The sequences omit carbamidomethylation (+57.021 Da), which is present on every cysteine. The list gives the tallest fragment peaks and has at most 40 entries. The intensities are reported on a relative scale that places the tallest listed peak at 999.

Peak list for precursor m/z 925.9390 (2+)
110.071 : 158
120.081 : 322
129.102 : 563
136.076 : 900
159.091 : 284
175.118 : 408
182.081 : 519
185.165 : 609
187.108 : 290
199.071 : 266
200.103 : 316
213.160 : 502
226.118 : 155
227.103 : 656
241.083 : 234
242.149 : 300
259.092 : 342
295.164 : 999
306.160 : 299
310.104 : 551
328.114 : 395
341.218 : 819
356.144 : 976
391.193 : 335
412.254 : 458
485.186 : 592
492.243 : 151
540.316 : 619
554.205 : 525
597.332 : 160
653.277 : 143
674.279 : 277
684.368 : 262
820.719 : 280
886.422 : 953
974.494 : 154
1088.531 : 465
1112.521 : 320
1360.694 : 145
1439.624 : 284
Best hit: VLQAQGSSDPEEESVLY
Estimated probability: 99%
Alternative assignments: none found
Modifications: none
Monoisotopic mass: 1849.8582 Da
Error: +2.9 ppm
Explained intensity: 65%
Protein: Mitochondrial import receptor subunit TOM34 (TOMM34, Q15785)
Position in protein: 38-54
Taxon: Homo sapiens
Neutral mass: 1849.863 Da
Termini: one end was not made by the enzyme
Matched peaks: 182.081 y1+, 295.164 y2+, 1439.624 y13+, 213.160 b2+, 341.218 b3+, 412.254 b4+, 540.316 b5+, 597.332 b6+, 684.368 b7+, 886.422 b9+, 1112.521 b11+, 185.165 a2+, 187.108 internal SV, 200.103 internal QA, 227.103 internal PE, 241.083 internal EE-H2O, 242.149 internal LQ, 259.092 internal EE, 356.144 internal PEE, 485.186 internal PEEE, 136.076 immonium Y

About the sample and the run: The sample was sourced from Homo sapiens. Affinity pull-down of Flag-tagged CaMKK2 from 293T cells under cystine starvation to identify CaMKK2-binding proteins. Flag-CaMKK2 immunoprecipitate is compared with an empty vector Flag control. Experimental condition: strain: HEK293T; material: cells; genotype: Flag empty vector; treatment: pull-down control (Flag empty vector); extract: anti-Flag immunoprecipitate. Proteins were proteolysed with trypsin. Acquisition details: instrument Q Exactive, fragmentation HCD.